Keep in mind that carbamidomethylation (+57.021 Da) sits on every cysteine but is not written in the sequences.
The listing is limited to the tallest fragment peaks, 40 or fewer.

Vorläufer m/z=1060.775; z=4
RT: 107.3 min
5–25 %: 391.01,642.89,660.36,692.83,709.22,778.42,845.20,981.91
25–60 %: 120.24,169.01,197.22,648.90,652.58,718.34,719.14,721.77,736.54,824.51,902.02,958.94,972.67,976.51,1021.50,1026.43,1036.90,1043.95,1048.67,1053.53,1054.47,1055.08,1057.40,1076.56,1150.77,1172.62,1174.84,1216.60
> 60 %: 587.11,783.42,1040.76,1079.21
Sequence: VLPVPMMNIVNGGAHADNPIDFQEFMVMPVGATSLSDAVR
Estimated probability: 60%
Observed mass: 4239.071 Da
Fragment assignments: 660.36: y6, 976.51: y10, 1172.62: y12, 587.11: y12^2, 652.58: y13^2, 1021.50: b20^2, 1216.60: b23^2, 120.24: Imm-F

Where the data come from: Species of origin: Methylorubrum extorquens PA1. The sample: strain: PA1; material: bacterial cells; setting: in planta (Arabidopsis thaliana phyllosphere). Cleavage enzyme: trypsin. Fragmentation: HCD; instrument: Orbitrap Fusion. Fragments were measured at unit resolution, so match them within 0.5 m/z.